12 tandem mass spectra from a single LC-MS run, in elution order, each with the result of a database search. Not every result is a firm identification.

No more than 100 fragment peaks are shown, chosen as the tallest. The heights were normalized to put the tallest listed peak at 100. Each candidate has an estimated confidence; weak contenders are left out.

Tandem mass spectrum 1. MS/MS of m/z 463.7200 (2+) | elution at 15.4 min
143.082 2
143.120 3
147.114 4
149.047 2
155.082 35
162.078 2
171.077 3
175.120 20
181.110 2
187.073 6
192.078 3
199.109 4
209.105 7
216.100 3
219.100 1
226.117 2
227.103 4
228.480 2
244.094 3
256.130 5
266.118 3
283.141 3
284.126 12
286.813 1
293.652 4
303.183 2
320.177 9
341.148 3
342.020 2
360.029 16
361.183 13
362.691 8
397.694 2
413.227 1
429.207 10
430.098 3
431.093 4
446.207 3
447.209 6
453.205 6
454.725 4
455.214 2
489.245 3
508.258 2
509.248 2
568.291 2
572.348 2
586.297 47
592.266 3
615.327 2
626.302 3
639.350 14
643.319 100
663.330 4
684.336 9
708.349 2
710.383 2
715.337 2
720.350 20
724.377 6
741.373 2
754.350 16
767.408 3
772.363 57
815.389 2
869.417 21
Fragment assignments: 175.12 = y1 +R; 361.18 = y3 +GQ[Deamidated]; 489.25 = y4 +Q; 586.30 = y5 +P; 293.65 = y5^2; 643.32 = y6 +G; 772.36 = y7 +E; 869.42 = y8 +P; 155.08 = b2 +GP; 284.13 = b3 +E; 341.15 = b4 +G; 754.35 = y7-H2O; 266.12 = b3-H2O; 256.13 = a3; 455.21 = parent-NH3^2; 187.07 = int EG; 199.11 = int PE-CO; 227.10 = int PE; 283.14 = int GPQ
Best hit: GPEGPQGQ[Deamidated]R, probability 90%

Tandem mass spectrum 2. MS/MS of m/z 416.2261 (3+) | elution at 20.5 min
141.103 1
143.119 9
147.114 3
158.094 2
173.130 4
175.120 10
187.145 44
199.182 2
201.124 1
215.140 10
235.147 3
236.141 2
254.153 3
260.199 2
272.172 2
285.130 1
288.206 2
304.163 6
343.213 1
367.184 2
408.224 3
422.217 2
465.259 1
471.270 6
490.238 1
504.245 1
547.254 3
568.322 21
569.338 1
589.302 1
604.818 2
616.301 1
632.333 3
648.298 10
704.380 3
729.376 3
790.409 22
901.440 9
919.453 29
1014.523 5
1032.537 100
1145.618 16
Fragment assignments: 175.12 = y1 +R; 304.16 = y2 +E; 547.25 = y4 +NE; 648.30 = y5 +T; 790.41 = y6 +K[Methyl]; 919.45 = y7 +E; 1032.54 = y8 +I; 1145.62 = y9 +L; 215.14 = b2 +TL; 158.09 = y1-NH3; 901.44 = y7-H2O; 1014.52 = y8-H2O; 187.15 = a2
Best hit: TLIEK[Methyl]TNEER, probability 90%

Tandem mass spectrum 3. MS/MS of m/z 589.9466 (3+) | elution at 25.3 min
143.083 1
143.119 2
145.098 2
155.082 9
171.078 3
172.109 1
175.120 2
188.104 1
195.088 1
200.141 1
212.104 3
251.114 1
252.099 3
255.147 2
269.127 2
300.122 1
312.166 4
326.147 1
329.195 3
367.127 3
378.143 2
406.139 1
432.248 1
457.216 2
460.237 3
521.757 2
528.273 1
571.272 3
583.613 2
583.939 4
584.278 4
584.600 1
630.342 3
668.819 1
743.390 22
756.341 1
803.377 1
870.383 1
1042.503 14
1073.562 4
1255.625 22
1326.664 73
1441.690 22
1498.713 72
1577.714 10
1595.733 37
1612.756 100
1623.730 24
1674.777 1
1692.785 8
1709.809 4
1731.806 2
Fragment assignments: none made
Best hit: no confident match

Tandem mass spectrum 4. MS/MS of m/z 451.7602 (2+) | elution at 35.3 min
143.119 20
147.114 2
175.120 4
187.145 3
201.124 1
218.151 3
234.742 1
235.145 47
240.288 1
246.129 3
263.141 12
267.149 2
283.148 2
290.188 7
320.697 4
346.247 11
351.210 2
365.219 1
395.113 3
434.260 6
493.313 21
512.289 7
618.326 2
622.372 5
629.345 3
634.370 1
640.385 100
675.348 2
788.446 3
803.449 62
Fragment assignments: 218.15 = y2 +GK[Methyl]; 346.25 = y3 +K; 493.31 = y4 +F; 640.39 = y5 +F; 320.70 = y5^2; 803.45 = y6 +Y; 263.14 = b2 +VY; 143.12 = y1-H2O; 201.12 = y2-NH3; 235.15 = a2
Best hit: VYFFKGK[Methyl], probability 65% / VYFFK[Methyl]GK, probability 10%
Localization is not certain.

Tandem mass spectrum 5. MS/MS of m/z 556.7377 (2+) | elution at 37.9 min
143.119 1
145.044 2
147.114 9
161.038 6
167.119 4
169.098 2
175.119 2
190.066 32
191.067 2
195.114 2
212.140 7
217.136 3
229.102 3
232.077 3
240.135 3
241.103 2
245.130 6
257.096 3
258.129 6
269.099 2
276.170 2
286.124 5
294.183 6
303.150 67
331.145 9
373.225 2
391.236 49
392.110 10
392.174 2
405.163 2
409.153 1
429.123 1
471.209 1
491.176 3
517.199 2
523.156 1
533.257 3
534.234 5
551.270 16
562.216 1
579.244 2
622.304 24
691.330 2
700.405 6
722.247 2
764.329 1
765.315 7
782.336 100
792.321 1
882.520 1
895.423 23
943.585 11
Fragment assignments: 147.11 = y1 +K; 294.18 = y2 +F; 391.24 = y3 +P; 551.27 = y4 +C[Carbamidomethyl]; 622.30 = y5 +A; 782.34 = y6 +C[Carbamidomethyl]; 895.42 = y7 +L; 331.15 = b2 +[Carbamidomethyl]-C[Carbamidomethyl]L; 491.18 = b3 +C[Carbamidomethyl]; 562.22 = b4 +A; 722.25 = b5 +C[Carbamidomethyl]; 373.23 = y3-H2O; 533.26 = y4-H2O; 765.32 = y6-NH3; 190.07 = a1; 303.15 = a2; 217.14 = int PF-CO; 232.08 = int C[Carbamidomethyl]A; 245.13 = int PF; 392.11 = int C[Carbamidomethyl]AC[Carbamidomethyl]; 405.16 = int C[Carbamidomethyl]PF; 191.07 = a1+i
Best hit: [Carbamidomethyl]-C[Carbamidomethyl]LC[Carbamidomethyl]AC[Carbamidomethyl]PFK, probability 75%

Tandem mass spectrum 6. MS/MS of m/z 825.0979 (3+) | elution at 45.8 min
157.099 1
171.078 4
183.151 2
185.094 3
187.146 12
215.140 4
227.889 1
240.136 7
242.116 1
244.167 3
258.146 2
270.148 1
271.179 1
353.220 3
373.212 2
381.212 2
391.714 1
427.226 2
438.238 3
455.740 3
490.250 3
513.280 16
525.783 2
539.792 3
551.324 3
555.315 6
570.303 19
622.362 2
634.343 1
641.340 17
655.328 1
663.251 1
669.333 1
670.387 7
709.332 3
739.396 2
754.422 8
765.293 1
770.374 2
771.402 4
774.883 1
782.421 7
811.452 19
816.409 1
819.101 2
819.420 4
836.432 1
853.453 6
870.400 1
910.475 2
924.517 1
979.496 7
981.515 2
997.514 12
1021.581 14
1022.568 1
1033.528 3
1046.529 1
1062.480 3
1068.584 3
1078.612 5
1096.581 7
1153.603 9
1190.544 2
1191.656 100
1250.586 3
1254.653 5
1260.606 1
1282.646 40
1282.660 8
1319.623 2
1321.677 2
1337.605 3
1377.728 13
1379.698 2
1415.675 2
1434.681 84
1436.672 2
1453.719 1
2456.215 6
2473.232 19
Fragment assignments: 570.30 = y6; 641.34 = y7 +A; 754.42 = y8 +I; 811.45 = y9 +G; 924.52 = y10 +L; 513.28 = b5; 782.42 = b8 +P[Oxidation]GV; 391.71 = b8^2; 853.45 = b9 +A; 427.23 = b9^2; 910.48 = b10 +G; 455.74 = b10^2; 981.52 = b11 +A; 1379.70 = b15; 836.43 = b9-NH3; 819.10 = parent-H2O^3; 819.42 = parent-NH3^3
Best hit: GERGLP[Oxidation]GVAGAVGEP[Oxidation]GP[Oxidation]LGIAGPP[Oxidation]GAR, probability 35%

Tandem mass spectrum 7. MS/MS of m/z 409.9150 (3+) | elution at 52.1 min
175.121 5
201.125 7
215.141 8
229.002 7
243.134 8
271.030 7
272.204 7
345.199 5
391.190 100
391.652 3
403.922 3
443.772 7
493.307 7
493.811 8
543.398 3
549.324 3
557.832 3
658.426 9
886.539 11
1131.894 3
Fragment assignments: 175.12 = y1 +R; 543.40 = y4 +IK[Methyl]I; 272.20 = y4^2; 658.43 = y5 +D; 886.54 = y7 +DI; 443.77 = y7^2; 493.31 = y8^2 +V; 557.83 = y9^2 +E; 243.13 = b2 +LE; 215.14 = a2; 493.81 = y8^2+i
Best hit: LEVDIDIK[Methyl]IR, probability 85%

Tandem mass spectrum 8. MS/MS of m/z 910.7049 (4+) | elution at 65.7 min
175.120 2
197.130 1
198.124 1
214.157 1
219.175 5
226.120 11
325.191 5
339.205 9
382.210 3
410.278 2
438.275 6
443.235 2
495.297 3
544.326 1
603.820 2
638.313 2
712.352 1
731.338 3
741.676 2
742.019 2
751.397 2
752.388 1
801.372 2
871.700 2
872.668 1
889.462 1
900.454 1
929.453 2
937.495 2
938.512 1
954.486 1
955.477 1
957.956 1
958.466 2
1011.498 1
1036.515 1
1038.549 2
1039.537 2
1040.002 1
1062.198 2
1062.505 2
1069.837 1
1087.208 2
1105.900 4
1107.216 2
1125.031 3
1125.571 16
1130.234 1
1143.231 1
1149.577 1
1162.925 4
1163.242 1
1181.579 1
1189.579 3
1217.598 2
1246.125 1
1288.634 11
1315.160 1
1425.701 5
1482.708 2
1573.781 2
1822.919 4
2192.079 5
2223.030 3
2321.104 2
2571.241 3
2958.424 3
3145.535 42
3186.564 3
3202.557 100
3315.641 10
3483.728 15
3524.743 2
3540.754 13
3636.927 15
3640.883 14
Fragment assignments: 175.12 = y1 +R; 638.31 = y6; 751.40 = y7 +I; 937.50 = y9 +SV; 1038.55 = y10 +T; 1125.57 = y11 +S; 1288.63 = y12 +Y; 1425.70 = y13 +H; 2192.08 = y19; 2321.10 = y20 +E; 1217.60 = y21^2 +I; 2958.42 = y26; 3202.56 = y28 +PF; 3315.64 = y29 +I; 3540.75 = y31 +PQ; 197.13 = b2 +VP; 325.19 = b3 +Q; 438.28 = b4 +I; 603.82 = b11^2; 957.96 = y17-NH3^2; 410.28 = a4; 198.12 = int PQ-CO; 226.12 = int PQ; 339.21 = int PQI; 958.47 = y17-NH3^2+i
Best hit: VPQIPFGSSVH[Carbamidomethyl]IEPYTELYHYSTSVITSSSTR, probability 60%

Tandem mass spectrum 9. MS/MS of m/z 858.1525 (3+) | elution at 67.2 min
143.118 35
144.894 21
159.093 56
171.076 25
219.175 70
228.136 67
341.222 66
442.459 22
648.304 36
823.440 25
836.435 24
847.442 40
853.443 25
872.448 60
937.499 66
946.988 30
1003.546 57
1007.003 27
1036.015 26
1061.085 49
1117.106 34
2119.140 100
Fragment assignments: 946.99 = y18^2; 1003.55 = y19^2 +I; 2119.14 = y20 +I; 228.14 = b2 +LN; 341.22 = b3 +I
Best hit: LNIIIIAEGAIDRN[Deamidated]GKPISSSYVK, probability 45%

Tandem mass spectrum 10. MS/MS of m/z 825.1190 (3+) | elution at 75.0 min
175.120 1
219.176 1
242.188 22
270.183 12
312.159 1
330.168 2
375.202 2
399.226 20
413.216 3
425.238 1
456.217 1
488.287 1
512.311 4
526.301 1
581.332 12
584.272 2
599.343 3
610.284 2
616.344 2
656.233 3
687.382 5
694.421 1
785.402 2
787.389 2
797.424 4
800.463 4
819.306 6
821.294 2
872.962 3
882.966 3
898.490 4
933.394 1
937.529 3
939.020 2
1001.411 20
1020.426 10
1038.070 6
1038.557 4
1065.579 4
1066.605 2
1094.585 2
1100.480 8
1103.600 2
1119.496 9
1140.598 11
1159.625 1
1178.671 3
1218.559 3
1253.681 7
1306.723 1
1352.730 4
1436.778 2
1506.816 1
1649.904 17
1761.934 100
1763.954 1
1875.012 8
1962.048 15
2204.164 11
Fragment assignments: 175.12 = y1 +R; 375.20 = y3 +AE; 488.29 = y4 +I; 616.34 = y6 +GA; 687.38 = y7 +A; 800.46 = y8 +L; 937.53 = y9 +H; 1065.58 = y10 +Q; 1178.67 = y11 +I; 1306.72 = y12 +Q; 1506.82 = y14 +AE; 797.42 = y15^2 +S; 1761.93 = y17 +PA; 1875.01 = y18 +I; 1962.05 = y19 +S; 1038.07 = y20^2 +L; 2204.16 = y21 +E; 270.18 = b2 +[Carbamidomethyl]-VL; 399.23 = b3 +E; 512.31 = b4 +L; 599.34 = b5 +S; 872.96 = y17-NH3^2; 581.33 = b5-H2O; 694.42 = b6-H2O; 242.19 = a2; 312.16 = int ELS-H2O; 330.17 = int ELS; 584.27 = int PASAEQ
Best hit: [Carbamidomethyl]-VLELSIPASAEQIQHLAGAIAER, probability 70%

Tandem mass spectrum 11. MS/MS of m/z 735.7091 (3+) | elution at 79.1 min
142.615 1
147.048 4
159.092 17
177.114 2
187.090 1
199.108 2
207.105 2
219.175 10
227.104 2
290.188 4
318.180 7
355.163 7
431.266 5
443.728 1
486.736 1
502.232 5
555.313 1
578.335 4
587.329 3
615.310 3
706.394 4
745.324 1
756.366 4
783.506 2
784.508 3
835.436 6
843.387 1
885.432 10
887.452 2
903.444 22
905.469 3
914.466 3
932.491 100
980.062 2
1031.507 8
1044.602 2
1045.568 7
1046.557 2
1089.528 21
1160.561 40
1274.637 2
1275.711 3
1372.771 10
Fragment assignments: 431.27 = y4; 578.34 = y5 +F; 706.39 = y6 +Q; 835.44 = y7 +E; 932.49 = y8 +P; 1045.57 = y9 +L; 318.18 = b2 +[Carbamidomethyl]-FL; 756.37 = b6; 903.44 = b7 +F; 1089.53 = b8 +W; 1160.56 = b9 +A; 885.43 = b7-H2O; 290.19 = a2; 199.11 = int PE-CO; 227.10 = int PE; 355.16 = int PEQ; 502.23 = int PEQF; 159.09 = immonium W
Best hit: [Carbamidomethyl]-FLVHDSFWALPEQFLGNK, probability 50% / FLVH[Carbamidomethyl]DSFWALPEQFLGNK, probability 20%
Localization is not certain.

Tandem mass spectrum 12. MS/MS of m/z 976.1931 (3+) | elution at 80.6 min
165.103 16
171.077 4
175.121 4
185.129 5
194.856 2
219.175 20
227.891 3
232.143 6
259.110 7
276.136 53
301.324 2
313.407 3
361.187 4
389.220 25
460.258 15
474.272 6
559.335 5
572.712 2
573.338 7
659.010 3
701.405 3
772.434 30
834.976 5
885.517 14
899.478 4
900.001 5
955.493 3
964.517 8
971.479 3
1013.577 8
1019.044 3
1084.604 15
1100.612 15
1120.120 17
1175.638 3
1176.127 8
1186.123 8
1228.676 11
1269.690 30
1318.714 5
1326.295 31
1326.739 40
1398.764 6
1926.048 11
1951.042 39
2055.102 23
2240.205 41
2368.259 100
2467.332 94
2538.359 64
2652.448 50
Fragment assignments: 175.12 = y1 +R; 232.14 = y2 +G; 361.19 = y3 +E; 474.27 = y4 +L; 573.34 = y5 +V; 701.41 = y6 +Q; 772.43 = y7 +A; 885.52 = y8 +I; 1013.58 = y9 +Q; 1100.61 = y10 +S; 1228.68 = y11 +Q; 1398.76 = y13 +GL; 834.98 = y15^2 +K[Methyl]Q; 1926.05 = y17 +QE; 2055.10 = y18 +E; 1084.60 = y19^2 +L; 1120.12 = y20^2 +A; 2368.26 = y21 +E; 2467.33 = y22 +V; 2538.36 = y23 +A; 1269.69 = y23^2; 276.14 = b2 +FQ; 389.22 = b3 +L; 460.26 = b4 +A; 559.34 = b5 +V; 1019.04 = y18-H2O^2; 1175.64 = y21-H2O^2; 1176.13 = y21-NH3^2; 259.11 = b2-NH3; 185.13 = int LA
Best hit: FQLAVEALEQEK[Methyl]QGLQSQIAQVLEGR, probability 85%

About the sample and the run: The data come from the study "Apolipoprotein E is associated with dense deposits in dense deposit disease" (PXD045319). In terms of species, the sample is from Homo sapiens. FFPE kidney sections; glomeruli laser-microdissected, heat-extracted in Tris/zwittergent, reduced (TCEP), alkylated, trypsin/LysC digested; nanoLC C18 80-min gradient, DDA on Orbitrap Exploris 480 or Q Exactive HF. Sample details: material: laser-microdissected glomeruli (FFPE kidney biopsy); clinical group: dense deposit disease. Protease for the digest: trypsin.